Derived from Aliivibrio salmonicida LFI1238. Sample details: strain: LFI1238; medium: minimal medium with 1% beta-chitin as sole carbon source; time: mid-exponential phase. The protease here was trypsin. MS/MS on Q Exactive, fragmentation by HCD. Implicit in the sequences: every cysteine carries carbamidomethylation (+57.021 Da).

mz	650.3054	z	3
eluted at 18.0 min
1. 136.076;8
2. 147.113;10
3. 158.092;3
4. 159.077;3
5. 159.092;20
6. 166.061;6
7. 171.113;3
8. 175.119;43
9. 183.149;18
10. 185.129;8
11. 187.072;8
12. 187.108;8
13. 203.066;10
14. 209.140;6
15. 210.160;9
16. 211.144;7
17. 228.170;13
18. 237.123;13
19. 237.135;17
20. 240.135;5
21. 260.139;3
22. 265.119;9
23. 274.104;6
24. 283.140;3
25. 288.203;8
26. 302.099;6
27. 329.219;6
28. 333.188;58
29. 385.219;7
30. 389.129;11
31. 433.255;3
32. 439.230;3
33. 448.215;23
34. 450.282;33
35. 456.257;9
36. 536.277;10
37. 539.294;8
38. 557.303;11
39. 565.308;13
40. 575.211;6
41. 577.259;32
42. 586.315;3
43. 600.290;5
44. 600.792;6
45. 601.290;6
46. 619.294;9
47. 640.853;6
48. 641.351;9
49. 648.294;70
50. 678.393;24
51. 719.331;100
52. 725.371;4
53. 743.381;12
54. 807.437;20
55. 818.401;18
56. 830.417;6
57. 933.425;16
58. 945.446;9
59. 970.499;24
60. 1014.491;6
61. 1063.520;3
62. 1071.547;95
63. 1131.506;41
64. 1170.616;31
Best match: KQQATWSDADVAAEDGTR
Estimated confidence: 99%
Formula: C80H125N25O32 | Theoretical neutral mass: 1947.8922 Da | Mass error: +1.1 ppm | Matched intensity: 54% | Cleavages seen: 14 of 17 | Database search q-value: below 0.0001 | Source protein: Trigger factor (tig, B6EHK2) | Position in protein: 146-163 | Residues the ladder does not order: K1-Q3, G16-T17
Annotation: 175.12: y1; 333.19: y3; 448.22: y4; 577.26: y5; 648.29: y6; 719.33: y7; 818.40: y8; 933.43: y9; 385.22: b3; 456.26: b4; 557.30: b5; 743.38: b6; 830.42: b7; 945.45: b8; 1131.51: b10; 158.09: y1-NH3; 240.14: b2-NH3; 439.23: b4-NH3; 539.29: b5-H2O; 725.37: b6-H2O; 159.08: int GT; 171.11: int VA; 187.07: int DA; 203.07: int SD; 274.10: int SDA; 302.10: int DAD; 389.13: int SDAD; 159.09: imm W
Probably co-isolated: KVTYEIDFKR [z=2] - 228.17: b2; 329.22: b3; 450.28: y3; 565.31: y4; 678.39: y5; 807.44: y6; 970.50: y7; 1071.55: y8; 1170.62: y9